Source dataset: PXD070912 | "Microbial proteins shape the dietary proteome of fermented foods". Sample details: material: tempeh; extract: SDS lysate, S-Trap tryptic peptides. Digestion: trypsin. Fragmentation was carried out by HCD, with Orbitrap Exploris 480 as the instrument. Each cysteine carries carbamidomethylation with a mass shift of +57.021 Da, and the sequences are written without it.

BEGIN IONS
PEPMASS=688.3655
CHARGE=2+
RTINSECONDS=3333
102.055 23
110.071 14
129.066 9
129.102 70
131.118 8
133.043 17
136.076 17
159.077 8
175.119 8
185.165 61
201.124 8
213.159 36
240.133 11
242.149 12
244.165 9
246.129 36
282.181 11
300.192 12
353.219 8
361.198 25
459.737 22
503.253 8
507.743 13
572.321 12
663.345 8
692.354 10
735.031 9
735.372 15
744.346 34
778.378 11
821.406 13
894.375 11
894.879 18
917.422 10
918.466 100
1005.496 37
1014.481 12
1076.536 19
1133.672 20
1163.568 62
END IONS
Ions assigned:
244.165	y2+ +PK
663.345	y6+
821.406	y8+ +SA
918.466	y9+ +P
459.737	y9++
1005.496	y10+ +S
503.253	y10++
1076.536	y11+ +A
1163.568	y12+ +S
213.159	b2+ +VL
300.192	b3+ +S
129.102	y1-H2O+
282.181	b3-H2O+
353.219	b4-H2O+
185.165	a2+
159.077	internal SA
201.124	internal LS
Call: VLSASPSAFSANPK
Estimated confidence: almost certain
PTMs: none
Molecular formula: C61H98N16O20
Calculated mass: 1374.7143 Da
Error: +1.5 ppm
Matched intensity: 58%
Cleavages seen: 7 of 13
Precursor neutral mass: 1374.716 Da